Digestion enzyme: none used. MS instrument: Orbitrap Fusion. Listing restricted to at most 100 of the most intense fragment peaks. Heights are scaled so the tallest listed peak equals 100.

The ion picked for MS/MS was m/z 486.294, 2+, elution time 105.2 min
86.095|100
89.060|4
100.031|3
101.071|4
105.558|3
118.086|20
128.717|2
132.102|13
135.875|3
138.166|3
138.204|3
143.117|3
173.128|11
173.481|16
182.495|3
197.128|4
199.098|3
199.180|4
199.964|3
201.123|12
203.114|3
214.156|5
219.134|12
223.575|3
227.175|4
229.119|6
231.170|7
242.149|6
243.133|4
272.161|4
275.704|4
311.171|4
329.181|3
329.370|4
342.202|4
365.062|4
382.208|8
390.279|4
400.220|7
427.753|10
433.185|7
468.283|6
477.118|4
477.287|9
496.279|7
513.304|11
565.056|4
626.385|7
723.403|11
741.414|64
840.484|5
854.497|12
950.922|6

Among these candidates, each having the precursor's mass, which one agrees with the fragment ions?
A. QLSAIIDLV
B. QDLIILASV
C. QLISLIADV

Answer: A (QLSAIIDLV). Count of matched b and y ions: 9 for A, 2 for B and 3 for C.

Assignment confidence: 99%
Marked peaks:
* 86.095 = imm L/I
* 101.071 = a1
* 118.086 = y1
* 173.128 = int. LS-CO
* 199.180 = int. II-CO
* 201.123 = int. LS
* 214.156 = a2
* 227.175 = int. II
* 229.119 = int. ID
* 231.170 = y2
* 242.149 = b2
* 272.161 = int. LSA
* 311.171 = b3-H2O
* 329.181 = b3
* 342.202 = int. IID
* 382.208 = b4-H2O
* 400.220 = b4
* 477.287 = parent-H2O^2
* 496.279 = b5-NH3
* 513.304 = b5
* 626.385 = b6
* 723.403 = b7-H2O
* 741.414 = b7
* 854.497 = b8